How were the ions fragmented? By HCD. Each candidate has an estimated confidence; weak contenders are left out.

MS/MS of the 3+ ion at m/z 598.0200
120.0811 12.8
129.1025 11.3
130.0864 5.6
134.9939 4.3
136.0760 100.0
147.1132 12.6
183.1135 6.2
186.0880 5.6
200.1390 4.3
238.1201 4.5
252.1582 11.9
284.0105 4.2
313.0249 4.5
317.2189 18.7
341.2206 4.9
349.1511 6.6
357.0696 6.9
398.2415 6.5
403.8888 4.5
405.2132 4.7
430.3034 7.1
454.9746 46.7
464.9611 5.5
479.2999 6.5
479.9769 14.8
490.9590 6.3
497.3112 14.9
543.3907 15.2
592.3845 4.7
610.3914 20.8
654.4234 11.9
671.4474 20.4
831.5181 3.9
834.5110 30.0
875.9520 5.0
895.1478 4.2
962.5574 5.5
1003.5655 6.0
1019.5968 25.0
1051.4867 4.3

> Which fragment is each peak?
136.0760,imm. Y
834.5110,y7+
1019.5968,y9+
610.3914,b6+
671.4474,y6+
317.2189,y3+
543.3907,y5+
497.3112,b5+
147.1132,y1+
654.4234,y6-NH3+
129.1025,y1-H2O+
430.3034,y4+
349.1511,internal YGQ
479.2999,b5-H2O+
186.0880,internal GQ
130.0864,y1-NH3+
962.5574,y8+
341.2206,b3+
592.3845,b6-H2O+
405.2132,internal YQL
200.1390,a2+

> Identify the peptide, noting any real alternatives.
QVLVGIYGQYQLLGIK (near certain, 99%)

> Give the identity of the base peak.
For m/z 136.0760, the assignment is imm. Y: the immonium ion of tyrosine.